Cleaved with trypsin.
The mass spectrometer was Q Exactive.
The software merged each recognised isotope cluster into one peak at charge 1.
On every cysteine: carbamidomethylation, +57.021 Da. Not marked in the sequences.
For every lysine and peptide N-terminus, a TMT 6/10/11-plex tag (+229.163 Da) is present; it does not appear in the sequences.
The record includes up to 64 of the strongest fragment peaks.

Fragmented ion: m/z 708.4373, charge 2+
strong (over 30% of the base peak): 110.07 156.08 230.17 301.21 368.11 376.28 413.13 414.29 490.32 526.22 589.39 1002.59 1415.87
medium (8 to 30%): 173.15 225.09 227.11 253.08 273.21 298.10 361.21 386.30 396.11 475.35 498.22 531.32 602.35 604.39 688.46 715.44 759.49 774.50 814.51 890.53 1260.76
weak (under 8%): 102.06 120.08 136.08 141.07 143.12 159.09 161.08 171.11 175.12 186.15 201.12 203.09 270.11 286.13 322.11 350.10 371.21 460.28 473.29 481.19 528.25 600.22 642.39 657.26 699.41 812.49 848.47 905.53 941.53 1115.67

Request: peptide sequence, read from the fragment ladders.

In neutral form, the 2+ precursor at m/z 708.4373 has a mass of 1414.860 Da.

With water plus a proton (19.018) as the starting point, the y ladder from the C-terminus reads:
y1 376.28: +357.26 = K(+229.16)
y2 475.35: +99.07 = V
y3 604.39: +129.04 = E
y5 774.50: +170.11 = a gap consistent with A + V, or G + L/I
y6 905.53: +131.03 = M
y7 1002.59: +97.06 = P
y8 1115.67: +113.08 = L/I
How far from the last y ion to MH+? 300.20 = A with the terminal +229.16

b ions read from the N-terminal end; the starting point is a proton (1.007):
b1 301.21: +300.20 = A with the terminal +229.16
b2 414.29: +113.08 = L/I
b4 642.39: +228.10 = a gap consistent with D + L/I, or E + V, or M + P, or N + N
b5 699.41: +57.02 = G
b6 812.49: +113.08 = L/I
b7 941.53: +129.04 = E
Going from the last b ion to the whole peptide (MH+ minus water): 456.33 = a gap consistent with K(+229.16) + V

The matched peptide is ALPMGIEVK, calculated mass 1414.862 Da. Caveat: nothing in these steps tells L from I.

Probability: 0.99
Peaks accounted for:
376.28 y1
475.35 y2
604.39 y3
774.50 y5
905.53 y6
1002.59 y7
1115.67 y8
301.21 b1
414.29 b2
642.39 b4
699.41 b5
812.49 b6
941.53 b7
273.21 a1
386.30 a2
1415.87 precursor
528.25 int. PMGIE
102.06 immonium E
230.17 tag ion